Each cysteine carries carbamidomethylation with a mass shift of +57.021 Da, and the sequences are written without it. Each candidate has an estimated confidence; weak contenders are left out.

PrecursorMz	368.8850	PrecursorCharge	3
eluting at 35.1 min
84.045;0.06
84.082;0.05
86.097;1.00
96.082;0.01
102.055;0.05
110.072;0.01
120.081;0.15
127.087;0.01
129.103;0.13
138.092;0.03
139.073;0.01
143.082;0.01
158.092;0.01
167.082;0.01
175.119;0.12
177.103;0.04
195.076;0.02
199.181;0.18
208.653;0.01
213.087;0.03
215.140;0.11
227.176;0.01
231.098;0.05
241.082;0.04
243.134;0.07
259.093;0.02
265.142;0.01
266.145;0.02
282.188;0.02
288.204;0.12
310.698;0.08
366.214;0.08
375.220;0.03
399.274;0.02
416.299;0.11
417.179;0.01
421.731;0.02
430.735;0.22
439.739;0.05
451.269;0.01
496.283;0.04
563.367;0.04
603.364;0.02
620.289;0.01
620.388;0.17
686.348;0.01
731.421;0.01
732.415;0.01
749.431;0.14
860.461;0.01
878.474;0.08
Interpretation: LIEEGFKIR 99%
PTMs: none
Calculated monoisotopic mass: 1103.6339 Da
Explained intensity: 88%
Bond coverage: 8 of 8
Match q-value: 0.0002
Precursor neutral mass: 1103.633 Da
Residues whose order the peaks leave open: none
Ion assignments: 84.045 immonium E-H2O, 84.082 immonium K-NH3, 86.097 immonium L/I, 102.055 immonium E, 120.081 immonium F, 158.092 y1-NH3, 175.119 y1, 199.181 a2, 208.653 y3(2+), 215.140 internal IE-CO, 227.176 b2, 231.098 internal EE-CO, 241.082 internal EE-H2O, 243.134 internal IE, 259.093 internal EE, 282.188 y4(2+), 288.204 y2, 310.698 y5(2+), 366.214 y6-H2O(2+), 375.220 y6(2+), 399.274 y3-NH3, 416.299 y3, 430.735 y7-H2O(2+), 439.739 y7(2+), 496.283 y8(2+), 563.367 y4, 603.364 y5-NH3, 620.388 y5, 731.421 y6-H2O, 749.431 y6, 860.461 y7-H2O, 878.474 y7

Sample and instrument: The sample is from Arabidopsis thaliana. Conditions of this sample: strain: Col-0; material: seedlings; time: 2 weeks old. The proteins underwent trypsin digestion. Instrument = Q Exactive; fragmentation = HCD.